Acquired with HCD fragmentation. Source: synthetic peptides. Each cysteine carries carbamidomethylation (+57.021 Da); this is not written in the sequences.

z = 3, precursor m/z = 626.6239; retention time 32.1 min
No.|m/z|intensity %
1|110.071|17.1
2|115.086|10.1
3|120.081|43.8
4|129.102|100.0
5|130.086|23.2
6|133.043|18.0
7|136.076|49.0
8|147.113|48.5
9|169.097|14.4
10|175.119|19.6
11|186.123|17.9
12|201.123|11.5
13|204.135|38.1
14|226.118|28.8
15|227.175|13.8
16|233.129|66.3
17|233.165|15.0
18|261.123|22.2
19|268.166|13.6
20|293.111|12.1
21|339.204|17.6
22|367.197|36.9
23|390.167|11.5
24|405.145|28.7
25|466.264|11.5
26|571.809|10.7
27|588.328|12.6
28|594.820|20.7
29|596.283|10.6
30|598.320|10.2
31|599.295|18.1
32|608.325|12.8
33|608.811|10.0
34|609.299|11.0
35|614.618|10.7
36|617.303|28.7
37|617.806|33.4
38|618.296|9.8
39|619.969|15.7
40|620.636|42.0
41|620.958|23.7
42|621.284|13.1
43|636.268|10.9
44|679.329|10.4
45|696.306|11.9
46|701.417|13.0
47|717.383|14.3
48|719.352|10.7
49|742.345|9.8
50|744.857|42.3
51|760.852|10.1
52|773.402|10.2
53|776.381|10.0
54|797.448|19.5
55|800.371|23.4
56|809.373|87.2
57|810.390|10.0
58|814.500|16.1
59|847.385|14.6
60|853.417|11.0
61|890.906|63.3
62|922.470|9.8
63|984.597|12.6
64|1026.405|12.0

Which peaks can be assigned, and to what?
m/z 147.113: y1 +K
m/z 204.135: y2 +G
m/z 367.197: y3 +Y
m/z 466.264: y4 +V
m/z 797.448: y7 +AFL
m/z 571.809: y10(2+) +CGK
m/z 744.857: y13(2+) +CGE
m/z 809.373: y14(2+) +E
m/z 890.906: y15(2+) +Y
m/z 261.123: b2 +PY
m/z 390.167: b3 +E
m/z 129.102: y1-18
m/z 130.086: y1-17
m/z 186.123: y2-18
m/z 800.371: y14-18(2+)
m/z 233.129: a2
m/z 293.111: int. YE
m/z 120.081: immonium F
m/z 133.043: immonium C(cam)
m/z 136.076: immonium Y

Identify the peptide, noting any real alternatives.
PYECGECGKAFLVYGK
Estimated confidence: almost certain, 99%